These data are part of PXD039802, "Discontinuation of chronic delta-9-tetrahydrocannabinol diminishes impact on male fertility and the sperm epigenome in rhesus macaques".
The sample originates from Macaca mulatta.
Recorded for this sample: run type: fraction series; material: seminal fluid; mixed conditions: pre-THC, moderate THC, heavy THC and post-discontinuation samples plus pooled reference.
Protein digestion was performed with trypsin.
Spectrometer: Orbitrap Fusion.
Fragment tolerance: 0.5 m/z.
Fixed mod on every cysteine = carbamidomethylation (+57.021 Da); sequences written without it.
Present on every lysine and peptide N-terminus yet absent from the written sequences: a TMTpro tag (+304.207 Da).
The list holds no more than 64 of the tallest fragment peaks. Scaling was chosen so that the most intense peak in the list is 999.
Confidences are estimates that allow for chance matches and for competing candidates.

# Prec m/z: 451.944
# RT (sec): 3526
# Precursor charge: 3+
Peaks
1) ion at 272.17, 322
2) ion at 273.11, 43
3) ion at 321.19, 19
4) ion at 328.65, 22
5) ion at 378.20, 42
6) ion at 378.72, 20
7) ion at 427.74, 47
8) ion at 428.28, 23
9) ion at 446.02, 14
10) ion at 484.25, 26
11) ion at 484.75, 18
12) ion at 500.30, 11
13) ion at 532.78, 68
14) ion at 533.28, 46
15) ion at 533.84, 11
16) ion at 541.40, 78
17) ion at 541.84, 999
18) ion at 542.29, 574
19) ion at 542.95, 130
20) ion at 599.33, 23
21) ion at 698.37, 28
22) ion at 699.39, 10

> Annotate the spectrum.
mz,ion
272.17,y2
500.30,y4
599.33,y5
698.37,y6
328.65,b3(2+)
378.20,b4(2+)
427.74,b5(2+)
484.25,b6(2+)
541.84,b7(2+)
532.78,b7-H2O(2+)
699.39,y6 iso1

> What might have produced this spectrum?
1. HTLVVLDPR	99%

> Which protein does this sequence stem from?
Protein-glutamine gamma-glutamyltransferase 4 (TGM4, A0A5F8AHV0), residues 73 to 81 (other genes whose proteins hold it: 1).

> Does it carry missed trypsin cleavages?
No site was missed.

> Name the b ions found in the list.
b3, b4, b5, b6 and b7.

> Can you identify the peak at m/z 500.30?
That's y4 at m/z 500.30, in other words the last 4 residues (LDPR), charge 1+.